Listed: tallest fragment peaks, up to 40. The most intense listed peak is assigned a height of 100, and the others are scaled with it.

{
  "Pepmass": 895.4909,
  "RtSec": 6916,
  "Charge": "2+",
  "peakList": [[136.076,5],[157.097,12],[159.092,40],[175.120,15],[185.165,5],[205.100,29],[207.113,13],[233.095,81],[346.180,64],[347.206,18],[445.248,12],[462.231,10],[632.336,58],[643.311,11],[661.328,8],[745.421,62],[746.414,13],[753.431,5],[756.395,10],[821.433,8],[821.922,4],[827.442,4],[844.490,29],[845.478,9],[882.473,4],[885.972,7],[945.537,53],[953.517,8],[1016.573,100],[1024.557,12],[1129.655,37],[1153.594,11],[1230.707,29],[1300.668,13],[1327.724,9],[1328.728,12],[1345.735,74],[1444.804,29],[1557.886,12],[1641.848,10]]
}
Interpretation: TMLVDTLATVLGLDTAR
Confidence: near certain, 99%
Bonds covered: 13 of 16 | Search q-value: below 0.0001 | Protein match: ATPase associated with various cellular activities, AAA_3 (Pden_3901, A1B8X3) | Taxon: Paracoccus denitrificans | Measured neutral mass: 1788.967 Da | Residues whose order the peaks leave open: T1-M2, G12-L13, T15-A16
Ions assigned: 175.120 = y1, 205.100 = a2, 233.095 = b2, 346.180 = b3, 347.206 = y3, 445.248 = b4, 462.231 = y4, 632.336 = y6, 643.311 = b6-H2O, 661.328 = b6, 745.421 = y7, 756.395 = b7-H2O, 827.442 = b8-H2O, 844.490 = y8, 945.537 = y9, 1016.573 = y10, 1129.655 = y11, 1230.707 = y12, 1327.724 = y13-H2O, 1328.728 = y13-H2O isotope, 1345.735 = y13, 1444.804 = y14, 1557.886 = y15
Probably co-isolated: SFWTYLNEPMLFEAAENTLHLR (3+, m/z 894.77): 953.517 = y8, 1024.557 = y9, 1153.594 = y10, 1300.668 = y11, 1641.848 = y14

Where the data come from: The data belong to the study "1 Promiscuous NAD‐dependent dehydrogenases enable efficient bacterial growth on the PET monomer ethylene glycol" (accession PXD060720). Sample origin: Paracoccus denitrificans SD1. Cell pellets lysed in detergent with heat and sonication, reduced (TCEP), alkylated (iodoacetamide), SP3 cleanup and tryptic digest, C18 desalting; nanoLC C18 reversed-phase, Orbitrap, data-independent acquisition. The sample: material: cells. Protein digestion was performed with trypsin. How were the spectra acquired? On Orbitrap Exploris 480, using HCD.